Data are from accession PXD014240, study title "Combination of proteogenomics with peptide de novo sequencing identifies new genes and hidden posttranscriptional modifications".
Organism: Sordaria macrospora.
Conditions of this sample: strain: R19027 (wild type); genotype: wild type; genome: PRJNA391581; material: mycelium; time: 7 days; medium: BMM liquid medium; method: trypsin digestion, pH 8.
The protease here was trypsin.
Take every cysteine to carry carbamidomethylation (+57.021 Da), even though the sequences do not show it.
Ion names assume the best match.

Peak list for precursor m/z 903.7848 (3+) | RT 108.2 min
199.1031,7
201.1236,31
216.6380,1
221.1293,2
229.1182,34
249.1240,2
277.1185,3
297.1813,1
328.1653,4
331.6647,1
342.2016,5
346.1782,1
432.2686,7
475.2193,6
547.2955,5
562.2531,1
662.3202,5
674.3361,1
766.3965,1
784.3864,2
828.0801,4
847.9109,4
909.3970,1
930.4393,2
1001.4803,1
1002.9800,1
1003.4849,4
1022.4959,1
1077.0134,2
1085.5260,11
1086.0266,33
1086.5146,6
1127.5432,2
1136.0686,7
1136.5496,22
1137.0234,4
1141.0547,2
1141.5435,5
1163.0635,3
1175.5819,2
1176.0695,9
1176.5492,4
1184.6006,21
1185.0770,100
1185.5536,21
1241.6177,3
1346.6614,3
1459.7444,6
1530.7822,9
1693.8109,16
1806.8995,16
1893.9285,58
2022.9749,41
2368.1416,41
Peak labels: 432.2686: y3 | 216.6380: y3(2+) | 547.2955: y4 | 662.3202: y5 | 331.6647: y5(2+) | 1346.6614: y12 | 1459.7444: y13 | 1530.7822: y14 | 1693.8109: y15 | 1806.8995: y16 | 1893.9285: y17 | 2022.9749: y18 | 1085.5260: y19(2+) | 2368.1416: y21 | 229.1182: b2 | 342.2016: b3 | 1002.9800: y18-18(2+) | 1003.4849: y18-17(2+) | 1077.0134: y19-17(2+) | 1127.5432: y20-17(2+) | 1175.5819: y21-18(2+) | 1176.0695: y21-17(2+) | 201.1236: a2 | 221.1293: int TF-28 | 249.1240: int TF | 277.1185: int FE | 328.1653: int PTF-18 | 346.1782: int PTF | 475.2193: int PTFE | 562.2531: int PTFES
Peptide: DLLPTFESLM(+31.99)ALTNLAAVDDDTRR 85%
Modifications: dioxidation on M10; Monoisotopic mass: 2708.3327 Da; Error: -0.1 ppm; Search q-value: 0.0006; Measured neutral mass: 2708.333 Da; Stretches of unproven order: D1-L2, P4-T5, T13-D19, T22-R24